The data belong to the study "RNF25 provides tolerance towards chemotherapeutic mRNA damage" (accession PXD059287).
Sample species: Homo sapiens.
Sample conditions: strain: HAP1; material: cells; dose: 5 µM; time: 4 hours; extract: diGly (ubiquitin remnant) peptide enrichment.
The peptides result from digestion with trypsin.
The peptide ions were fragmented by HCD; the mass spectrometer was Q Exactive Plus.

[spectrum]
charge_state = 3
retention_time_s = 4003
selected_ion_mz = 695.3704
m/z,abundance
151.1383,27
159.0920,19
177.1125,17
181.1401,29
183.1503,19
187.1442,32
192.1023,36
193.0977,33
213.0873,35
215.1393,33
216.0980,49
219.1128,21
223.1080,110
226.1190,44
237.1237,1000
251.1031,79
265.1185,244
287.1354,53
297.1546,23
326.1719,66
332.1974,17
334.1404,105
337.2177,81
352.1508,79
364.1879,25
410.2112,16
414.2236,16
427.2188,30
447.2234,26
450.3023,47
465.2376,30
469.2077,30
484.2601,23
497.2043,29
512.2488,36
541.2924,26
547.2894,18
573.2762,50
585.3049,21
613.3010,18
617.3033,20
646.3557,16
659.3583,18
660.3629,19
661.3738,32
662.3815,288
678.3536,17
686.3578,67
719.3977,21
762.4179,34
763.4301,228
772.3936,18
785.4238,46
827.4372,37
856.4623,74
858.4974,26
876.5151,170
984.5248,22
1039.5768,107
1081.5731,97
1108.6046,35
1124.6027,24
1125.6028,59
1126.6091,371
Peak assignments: 181.1401 -> y1, 410.2112 -> y3, 573.2762 -> y4, 686.3578 -> y5, 785.4238 -> y6, 856.4623 -> y7, 984.5248 -> y8, 1081.5731 -> y9, 541.2924 -> y9++, 216.0980 -> b2, 287.1354 -> b3, 547.2894 -> b5, 646.3557 -> b6
Match: TNAFLVATNAPQAVLYNDR(+6)
Reliability: very likely
Modifications: a heavy SILAC label on R19 | Elemental formula: C86[13C]6H144N26O29 | Intensity explained: 12% | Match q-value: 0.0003 | Protein match: cGMP-inhibited 3',5'-cyclic phosphodiesterase 3B (PDE3B, Q13370) | Protein's organism: Homo sapiens | Order taken from the database: T1-N2, F4-L5, A7-A10, N17-D18